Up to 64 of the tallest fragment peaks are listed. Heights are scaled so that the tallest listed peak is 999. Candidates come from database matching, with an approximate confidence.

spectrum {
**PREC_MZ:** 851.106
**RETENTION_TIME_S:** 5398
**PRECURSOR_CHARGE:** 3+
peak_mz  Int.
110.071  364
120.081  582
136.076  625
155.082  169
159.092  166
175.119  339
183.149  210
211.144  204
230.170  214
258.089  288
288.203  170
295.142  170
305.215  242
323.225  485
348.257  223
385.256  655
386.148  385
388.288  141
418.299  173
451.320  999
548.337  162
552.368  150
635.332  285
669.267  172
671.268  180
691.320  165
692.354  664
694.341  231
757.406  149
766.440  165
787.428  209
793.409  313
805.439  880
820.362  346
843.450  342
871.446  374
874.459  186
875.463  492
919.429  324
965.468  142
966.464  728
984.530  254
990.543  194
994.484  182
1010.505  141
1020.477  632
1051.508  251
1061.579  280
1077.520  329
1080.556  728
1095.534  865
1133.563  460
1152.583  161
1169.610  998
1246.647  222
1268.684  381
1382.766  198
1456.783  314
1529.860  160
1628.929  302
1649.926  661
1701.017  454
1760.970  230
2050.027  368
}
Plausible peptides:
  [TMTpro]-MEEVSNTPLLLTVEVQEC[Carbamidomethyl]R, 99%
PTMs: a TMTpro tag on the N-terminus and carbamidomethylation on C18 | Chemical formula: C102[13C]7H184N26[15N]2O37S2 | Share of listed intensity explained: 24% | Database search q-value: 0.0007 | Species: Rattus norvegicus | Measured neutral mass: 2550.296 Da | Stretches of unproven order: M1-E3, S5-N6, P8-L9, V15-C18
Marked peaks: 175.119: y1, 305.215: whole tag, 691.320: y5, 694.341: b3, 793.409: b4, 820.362: y6, 871.446: y15-NH3++, 919.429: y7, 994.484: b6, 1020.477: y8, 1077.520: b7-H2O, 1095.534: b7, 1133.563: y9, 1246.647: y10, 1456.783: y12

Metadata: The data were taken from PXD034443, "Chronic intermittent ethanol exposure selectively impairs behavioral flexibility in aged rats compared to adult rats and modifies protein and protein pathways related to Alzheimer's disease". The sample was sourced from Rattus norvegicus. The sample: material: hippocampus; time: young adult (8 weeks old at start); tmt mix: ethanol gavage and water gavage rats; fraction: 21. The peptides result from digestion with trypsin. Instrument | Q Exactive HF.